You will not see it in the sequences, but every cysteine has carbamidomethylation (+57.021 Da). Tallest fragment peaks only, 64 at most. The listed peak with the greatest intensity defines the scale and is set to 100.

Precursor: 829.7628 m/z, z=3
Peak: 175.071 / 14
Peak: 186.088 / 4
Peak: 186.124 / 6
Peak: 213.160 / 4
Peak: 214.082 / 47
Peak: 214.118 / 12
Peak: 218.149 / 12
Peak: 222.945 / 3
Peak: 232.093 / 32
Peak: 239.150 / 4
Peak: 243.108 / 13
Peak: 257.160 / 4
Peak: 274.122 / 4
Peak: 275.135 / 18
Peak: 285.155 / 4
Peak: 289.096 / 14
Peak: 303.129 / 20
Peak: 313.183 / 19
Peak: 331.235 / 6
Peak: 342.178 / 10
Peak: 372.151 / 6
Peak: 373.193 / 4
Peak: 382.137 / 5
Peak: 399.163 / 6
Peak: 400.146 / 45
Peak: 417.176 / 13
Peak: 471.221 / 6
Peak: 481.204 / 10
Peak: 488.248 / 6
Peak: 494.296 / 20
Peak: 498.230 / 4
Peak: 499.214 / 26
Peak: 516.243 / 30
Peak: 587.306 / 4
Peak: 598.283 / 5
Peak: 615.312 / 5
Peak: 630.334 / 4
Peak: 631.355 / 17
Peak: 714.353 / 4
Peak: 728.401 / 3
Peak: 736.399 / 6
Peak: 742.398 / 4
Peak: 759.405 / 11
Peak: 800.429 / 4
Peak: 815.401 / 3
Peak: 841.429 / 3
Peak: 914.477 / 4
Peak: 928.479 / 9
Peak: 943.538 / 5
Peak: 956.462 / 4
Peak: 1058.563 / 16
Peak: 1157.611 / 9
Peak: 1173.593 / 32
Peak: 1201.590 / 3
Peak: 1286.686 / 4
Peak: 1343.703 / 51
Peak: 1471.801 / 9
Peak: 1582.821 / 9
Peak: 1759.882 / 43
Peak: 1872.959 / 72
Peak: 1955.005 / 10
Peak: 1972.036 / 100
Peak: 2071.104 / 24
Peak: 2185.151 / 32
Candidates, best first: {"SSGANVVLCQKGIDDIAQHYLAK": "99%"}
Modifications: only the fixed ones
Chemical formula: C107H175N31O35S
Monoisotopic mass: 2486.2588 Da
Precursor mass error: +3.1 ppm
Intensity explained: 91%
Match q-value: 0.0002
From protein: Archaeal thermosome (ths5, A0A060HJE7)
Protein positions: 290-312
Species: Nitrososphaera viennensis
Neutral mass: 2486.267 Da
Fragment annotation: {"y_2": 218.15, "y_3": 331.24, "y_4": 494.30, "y_5": 631.36, "y_6": 759.41, "y_8": 943.54, "y_9": 1058.56, "y_10": 1173.59, "y_10++": 587.31, "y_11": 1286.69, "y_12": 1343.70, "y_13": 1471.80, "y_13++": 736.40, "y_14++": 800.43, "y_15": 1759.88, "y_16": 1872.96, "y_17": 1972.04, "y_18": 2071.10, "y_19": 2185.15, "b_2": 175.07, "b_3": 232.09, "b_4": 303.13, "b_5": 417.18, "b_6": 516.24, "b_7": 615.31, "b_8": 728.40, "b_12": 1201.59, "y_6-NH3": 742.40, "y_14-NH3": 1582.82, "y_16-NH3++": 928.48, "y_17-NH3": 1955.01, "b_3-H2O": 214.08, "b_5-H2O": 399.16, "b_5-NH3": 400.15, "b_6-H2O": 498.23, "b_6-NH3": 499.21, "b_7-NH3": 598.28, "a_4": 275.14, "a_6": 488.25, "int. AN": 186.09, "int. KG": 186.12, "int. VL": 213.16, "int. NV": 214.12, "int. GAN": 243.11, "int. QK": 257.16, "int. LC": 274.12, "int. ANV": 285.16, "int. CQ": 289.10, "int. GANV": 342.18, "int. VLC": 373.19}

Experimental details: Organism of origin: Nitrososphaera viennensis EN76. Experimental condition: strain: EN76; material: cells; treatment: copper limitation (TETA chelator); time: 13 days; extract: TRIzol protein extract. Proteins were subjected to digestion with trypsin. MS instrument: Q Exactive Plus. Processing: isotope clusters collapsed and converted to charge 1; other peaks left as measured.